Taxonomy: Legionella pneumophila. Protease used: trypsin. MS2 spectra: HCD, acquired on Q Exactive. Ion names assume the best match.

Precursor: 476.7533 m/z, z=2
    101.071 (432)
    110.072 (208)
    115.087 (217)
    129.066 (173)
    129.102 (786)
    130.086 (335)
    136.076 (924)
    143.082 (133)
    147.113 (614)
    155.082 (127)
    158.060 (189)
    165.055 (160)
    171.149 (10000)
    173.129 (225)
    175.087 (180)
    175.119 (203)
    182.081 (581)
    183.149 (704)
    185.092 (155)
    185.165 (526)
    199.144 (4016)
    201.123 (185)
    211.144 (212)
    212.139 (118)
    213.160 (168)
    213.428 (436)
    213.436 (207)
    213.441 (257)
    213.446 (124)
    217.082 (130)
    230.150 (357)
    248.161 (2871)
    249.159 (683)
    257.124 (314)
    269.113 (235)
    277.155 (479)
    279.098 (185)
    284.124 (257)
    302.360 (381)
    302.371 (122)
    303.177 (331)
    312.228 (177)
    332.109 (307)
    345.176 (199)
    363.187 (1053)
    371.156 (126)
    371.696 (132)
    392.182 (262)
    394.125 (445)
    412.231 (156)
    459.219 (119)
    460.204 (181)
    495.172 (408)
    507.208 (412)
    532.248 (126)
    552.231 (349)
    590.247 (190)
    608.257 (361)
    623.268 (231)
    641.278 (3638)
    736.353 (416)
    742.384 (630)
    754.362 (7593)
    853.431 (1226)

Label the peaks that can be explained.
147.113 -> y1 +K; 248.161 -> y2 +T; 363.187 -> y3 +D; 641.278 -> y5 +YD; 754.362 -> y6 +I; 853.431 -> y7 +V; 199.144 -> b2 +VV; 312.228 -> b3 +I; 129.102 -> y1-H2O; 130.086 -> y1-NH3; 230.150 -> y2-H2O; 345.176 -> y3-H2O; 460.204 -> y4-H2O; 623.268 -> y5-H2O; 736.353 -> y6-H2O; 171.149 -> a2; 185.165 -> internal VI-CO; 213.160 -> internal VI; 217.082 -> internal DT; 249.159 -> internal IY-CO; 277.155 -> internal IY; 279.098 -> internal YD; 332.109 -> internal DDT; 392.182 -> internal IYD; 394.125 -> internal YDD; 495.172 -> internal YDDT; 507.208 -> internal IYDD; 136.076 -> immonium Y

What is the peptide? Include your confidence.
VVIYDDTK
Reliability: 0.99

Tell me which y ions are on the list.
y1, y2, y3, y5, y6 and y7.

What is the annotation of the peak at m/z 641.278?
Assignment for m/z 641.278: y5, i.e. the last 5 residues (YDDTK), charge 1+.